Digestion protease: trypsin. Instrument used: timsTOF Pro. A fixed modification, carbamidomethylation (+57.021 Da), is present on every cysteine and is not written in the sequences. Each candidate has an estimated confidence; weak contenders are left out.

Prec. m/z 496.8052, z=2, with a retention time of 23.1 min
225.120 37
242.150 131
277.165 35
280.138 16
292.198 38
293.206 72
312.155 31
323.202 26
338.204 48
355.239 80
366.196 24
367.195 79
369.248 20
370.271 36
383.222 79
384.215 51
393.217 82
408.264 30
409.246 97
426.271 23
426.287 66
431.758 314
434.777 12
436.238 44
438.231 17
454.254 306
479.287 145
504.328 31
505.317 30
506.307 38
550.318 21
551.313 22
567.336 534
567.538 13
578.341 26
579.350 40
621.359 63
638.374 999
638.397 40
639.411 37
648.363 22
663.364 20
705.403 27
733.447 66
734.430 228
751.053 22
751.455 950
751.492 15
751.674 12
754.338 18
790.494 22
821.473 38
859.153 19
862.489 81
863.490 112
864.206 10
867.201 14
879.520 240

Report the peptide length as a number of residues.
Length: 9 residues.

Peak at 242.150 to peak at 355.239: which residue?
Observed 113.089, residue mass 113.084, matched to leucine or isoleucine (L/I).

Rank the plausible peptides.
IQLALAHAR
Confidence in the match: high, 99%
Could also be: none close

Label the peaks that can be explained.
383.222 is y3; 454.254 is y4; 567.336 is y5; 638.374 is y6; 751.455 is y7; 879.520 is y8; 242.150 is b2; 355.239 is b3; 426.271 is b4; 550.318 is y5-NH3; 621.359 is y6-NH3; 734.430 is y7-NH3; 862.489 is y8-NH3; 225.120 is b2-NH3; 338.204 is b3-NH3; 408.264 is b4-H2O; 409.246 is b4-NH3; 280.138 is AHA internal; 369.248 is LALA internal